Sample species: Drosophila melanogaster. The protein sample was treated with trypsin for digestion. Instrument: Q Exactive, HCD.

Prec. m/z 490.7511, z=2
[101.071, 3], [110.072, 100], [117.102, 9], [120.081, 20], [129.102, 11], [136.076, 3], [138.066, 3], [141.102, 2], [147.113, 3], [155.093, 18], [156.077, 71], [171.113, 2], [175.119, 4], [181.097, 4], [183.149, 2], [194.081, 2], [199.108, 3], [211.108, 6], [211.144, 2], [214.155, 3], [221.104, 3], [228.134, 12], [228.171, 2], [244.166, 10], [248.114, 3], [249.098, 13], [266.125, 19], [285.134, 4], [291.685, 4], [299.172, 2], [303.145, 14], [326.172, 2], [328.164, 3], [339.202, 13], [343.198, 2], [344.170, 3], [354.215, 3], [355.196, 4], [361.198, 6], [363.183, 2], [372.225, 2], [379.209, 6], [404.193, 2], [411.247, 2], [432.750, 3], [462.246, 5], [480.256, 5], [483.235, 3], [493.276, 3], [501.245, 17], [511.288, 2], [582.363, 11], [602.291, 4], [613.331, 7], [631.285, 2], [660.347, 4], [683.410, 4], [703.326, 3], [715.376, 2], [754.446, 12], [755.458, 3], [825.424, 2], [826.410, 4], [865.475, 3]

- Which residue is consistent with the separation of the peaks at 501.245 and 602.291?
  The difference is 101.046, which corresponds to threonine (T), residue mass 101.048.

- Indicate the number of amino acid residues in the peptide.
  It contains 8 residues.

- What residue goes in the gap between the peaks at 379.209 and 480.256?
  They sit 101.047 apart, and that matches threonine (T) (residue mass 101.048).

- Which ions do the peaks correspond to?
  156.077 [y1 +H], 303.145 [y2 +F], 404.193 [y3 +T], 501.245 [y4 +P], 602.291 [y5 +T], 715.376 [y6 +I], 266.125 [b2 +HQ], 379.209 [b3 +I], 480.256 [b4 +T], 825.424 [b7 +PTF], 138.066 [y1-H2O], 285.134 [y2-H2O], 483.235 [y4-H2O], 826.410 [y7-NH3], 248.114 [b2-H2O], 249.098 [b2-NH3], 361.198 [b3-H2O], 462.246 [b4-H2O], 660.347 [b6-H2O], 171.113 [TP-CO internal], 181.097 [TP-H2O internal], 199.108 [TP internal], 343.198 [QIT internal], 101.071 [immonium Q], 110.072 [immonium H], 120.081 [immonium F]

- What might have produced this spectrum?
  HQITPTFH (confident)

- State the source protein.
  Nuclear RNA export factor 2 (nxf2, Q9VV73), residues 131 to 138.